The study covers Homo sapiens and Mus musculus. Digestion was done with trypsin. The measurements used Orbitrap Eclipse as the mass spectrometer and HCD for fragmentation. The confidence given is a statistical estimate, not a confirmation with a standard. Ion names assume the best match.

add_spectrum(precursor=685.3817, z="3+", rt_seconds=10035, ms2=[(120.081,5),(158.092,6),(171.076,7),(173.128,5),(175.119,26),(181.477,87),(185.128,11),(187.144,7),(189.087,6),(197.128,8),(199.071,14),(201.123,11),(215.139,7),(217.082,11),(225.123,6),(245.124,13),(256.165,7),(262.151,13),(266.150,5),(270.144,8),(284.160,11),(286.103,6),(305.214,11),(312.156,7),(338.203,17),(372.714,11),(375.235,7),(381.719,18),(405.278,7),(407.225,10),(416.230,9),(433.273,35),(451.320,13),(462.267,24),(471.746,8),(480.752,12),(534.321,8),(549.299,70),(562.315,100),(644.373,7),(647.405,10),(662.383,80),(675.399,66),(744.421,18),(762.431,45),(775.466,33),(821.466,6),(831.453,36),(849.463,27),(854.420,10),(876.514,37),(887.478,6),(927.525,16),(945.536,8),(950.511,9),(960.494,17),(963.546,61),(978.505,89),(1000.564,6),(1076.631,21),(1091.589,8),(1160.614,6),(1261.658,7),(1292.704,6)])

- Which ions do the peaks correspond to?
  y1-NH3 158.092, ST-H2O internal 171.076, LS-CO internal 173.128, y1 175.119, TL-CO internal 187.144, ST internal 189.087, TL-H2O internal 197.128, SE-H2O internal 199.071, LS internal 201.123, TL internal 215.139, SE internal 217.082, y2-NH3 245.124, y2 262.151, y5-H2O++ 266.150, intact tag 305.214, y3 375.235, a1 405.278, b1 433.273, y4 462.267, a2 534.321, y5 549.299, b2 562.315, y6-H2O 644.373, a3 647.405, y6 662.383, b3 675.399, b4-H2O 744.421, b4 762.431, y7 775.466, a5 821.466, b5-H2O 831.453, b5 849.463, y8 876.514, y9-H2O 945.536, a6 950.511, b6-H2O 960.494, y9 963.546, b6 978.505, y10 1076.631, b7 1091.589, b8-H2O 1160.614, b9-H2O 1261.658, y12 1292.704

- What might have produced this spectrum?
  [TMTpro]-QELSSELSTLLSSLSR (prob. 0.99)

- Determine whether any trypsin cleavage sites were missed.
  No missed sites.

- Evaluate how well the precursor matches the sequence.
  The theoretical m/z is 685.3815, which gives an error of +0.3 ppm.

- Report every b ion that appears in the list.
  b1, b2, b3, b4, b5, b6 and b7.